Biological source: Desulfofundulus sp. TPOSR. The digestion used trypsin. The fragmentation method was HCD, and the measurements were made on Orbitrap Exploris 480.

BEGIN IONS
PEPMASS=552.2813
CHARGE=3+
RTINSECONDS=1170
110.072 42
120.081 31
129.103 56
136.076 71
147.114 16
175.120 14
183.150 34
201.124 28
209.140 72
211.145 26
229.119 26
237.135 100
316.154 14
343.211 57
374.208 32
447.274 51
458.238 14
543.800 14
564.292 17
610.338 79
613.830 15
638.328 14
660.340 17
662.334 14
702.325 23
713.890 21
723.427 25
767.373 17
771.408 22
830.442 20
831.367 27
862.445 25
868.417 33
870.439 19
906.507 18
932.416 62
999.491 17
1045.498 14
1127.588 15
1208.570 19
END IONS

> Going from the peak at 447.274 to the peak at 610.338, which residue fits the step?
Observed difference: 163.064. Matching residue: tyrosine (Y). Residue mass: 163.063.

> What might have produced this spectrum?
HVPIYITEDM[+15.9949]VGHK
How sure: almost certain

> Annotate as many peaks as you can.
| m/z | ion |
|---|---|
| 237.135 | b2 |
| 610.338 | b5 |
| 209.140 | a2 |
| 136.076 | immonium Y |
| 932.416 | y8 |
| 129.103 | y1-H2O |
| 447.274 | b4 |
| 110.072 | immonium H |
| 183.150 | int PI-CO |
| 868.417 | y8-CH4SO |
| 374.208 | int PIY |
| 831.367 | y7 |
| 211.145 | int PI |
| 723.427 | b6 |
| 702.325 | y6 |
| 1208.570 | y10 |
| 767.373 | y7-CH4SO |
| 147.114 | y1 |
| 638.328 | y6-CH4SO |
| 1045.498 | y9 |
Apparently also in the isolation window: IDSIVKENGQIDPAR [z=3] - y1 175.120, b2 229.119, b3 316.154, y3 343.211, y4 458.238, y9 999.491, y10 1127.588